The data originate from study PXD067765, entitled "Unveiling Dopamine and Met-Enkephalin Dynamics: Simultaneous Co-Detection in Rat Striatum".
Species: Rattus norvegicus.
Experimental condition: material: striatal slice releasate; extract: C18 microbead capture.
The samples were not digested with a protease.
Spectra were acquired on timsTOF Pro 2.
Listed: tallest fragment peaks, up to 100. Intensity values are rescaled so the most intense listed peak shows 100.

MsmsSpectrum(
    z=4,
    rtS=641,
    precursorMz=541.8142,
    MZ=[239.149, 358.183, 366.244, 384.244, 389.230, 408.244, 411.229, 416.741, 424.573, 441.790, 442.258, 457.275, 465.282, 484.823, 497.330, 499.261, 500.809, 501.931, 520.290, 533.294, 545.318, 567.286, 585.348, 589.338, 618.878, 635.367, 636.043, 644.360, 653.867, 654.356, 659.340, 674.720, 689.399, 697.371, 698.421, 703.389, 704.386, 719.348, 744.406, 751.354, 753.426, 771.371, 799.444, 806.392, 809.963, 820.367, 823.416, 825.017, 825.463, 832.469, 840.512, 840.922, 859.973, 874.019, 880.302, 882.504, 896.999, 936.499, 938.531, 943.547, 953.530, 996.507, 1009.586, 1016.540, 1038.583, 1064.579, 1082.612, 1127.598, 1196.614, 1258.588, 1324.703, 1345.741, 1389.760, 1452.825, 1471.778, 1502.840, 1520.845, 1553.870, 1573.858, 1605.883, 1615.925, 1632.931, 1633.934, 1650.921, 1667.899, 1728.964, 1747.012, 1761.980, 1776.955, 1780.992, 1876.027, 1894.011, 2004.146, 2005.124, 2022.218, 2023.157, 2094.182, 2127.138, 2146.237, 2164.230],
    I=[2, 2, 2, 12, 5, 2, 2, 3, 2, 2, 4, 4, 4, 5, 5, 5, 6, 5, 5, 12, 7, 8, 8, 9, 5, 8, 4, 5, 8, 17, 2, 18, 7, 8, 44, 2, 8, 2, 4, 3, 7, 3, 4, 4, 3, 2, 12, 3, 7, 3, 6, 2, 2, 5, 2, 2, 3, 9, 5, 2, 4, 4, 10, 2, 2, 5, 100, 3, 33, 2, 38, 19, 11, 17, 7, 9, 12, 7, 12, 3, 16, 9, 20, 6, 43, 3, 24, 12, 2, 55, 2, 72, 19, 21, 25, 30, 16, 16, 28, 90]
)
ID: AAKIINTKKLSARDHQKLE (confidence 99%)
Modifications: none | Explained intensity: 61% | Bonds covered: 13 of 18 | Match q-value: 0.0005 | Stretches of unproven order: L10-S11, A12-R13, H15-Q16, L18-E19
Annotation: {"b(4)-H2O": 366.244, "b(4)": 384.244, "y(3)": 389.230, "y(11)(3+)": 442.258, "int(INTK)": 457.275, "b(9)(2+)": 484.823, "b(5)": 497.330, "y(4)-H2O": 499.261, "y(9)-H2O(2+)": 533.294, "b(17)(3+)": 635.367, "y(11)-H2O(2+)": 653.867, "y(5)": 654.356, "y(17)(3+)": 674.720, "b(13)(2+)": 698.421, "y(6)-H2O": 751.354, "y(14)-H2O(2+)": 825.463, "b(8)": 840.512, "y(15)-NH3(2+)": 882.504, "y(16)-H2O(2+)": 938.531, "b(17)-H2O(2+)": 943.547, "y(8)": 996.507, "y(18)-NH3(2+)": 1038.583, "prec(2+)": 1082.612, "y(10)": 1196.614, "y(11)": 1324.703, "y(12)": 1452.825, "y(13)": 1553.870, "y(14)-NH3": 1650.921, "y(14)": 1667.899, "y(15)": 1780.992, "y(16)-H2O": 1876.027, "y(16)": 1894.011, "y(17)-H2O": 2004.146, "y(17)-NH3": 2005.124, "y(17)": 2022.218, "prec": 2164.230}